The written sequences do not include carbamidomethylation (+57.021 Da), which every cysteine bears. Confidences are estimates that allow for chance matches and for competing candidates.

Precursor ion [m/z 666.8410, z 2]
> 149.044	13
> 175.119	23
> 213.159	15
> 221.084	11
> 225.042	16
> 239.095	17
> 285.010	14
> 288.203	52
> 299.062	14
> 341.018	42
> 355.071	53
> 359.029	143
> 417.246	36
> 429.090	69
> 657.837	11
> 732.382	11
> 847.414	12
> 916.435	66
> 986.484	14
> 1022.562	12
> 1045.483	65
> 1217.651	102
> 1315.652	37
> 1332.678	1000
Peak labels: 175.119 -> y1 | 288.203 -> y2 | 417.246 -> y3 | 732.382 -> y6 | 847.414 -> y7 | 1217.651 -> y10 | 916.435 -> b8 | 1045.483 -> b9 | 986.484 -> y8-NH3 | 657.837 -> p-H2O^2+ | 1332.678 -> p
Leading candidate: DTLRDTVDELR
Estimated probability: 99%
Modifications: none
Calculated mass: 1331.6681 Da
Precursor error: -0.5 ppm
Matched intensity: 75%
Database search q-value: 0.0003
Measured neutral mass: 1331.667 Da

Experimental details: The study covers Spodoptera frugiperda and Trichoplusia ni. Sample details: strain: High Five; material: cells; extract: tryptic peptides, high pH reversed-phase prefractionated; method: MaxQuant Andromeda peak list, HCD FTMS. Digest: trypsin. The peak lists were processed by MaxQuant, which moves fragments of known charge to their 1+ m/z.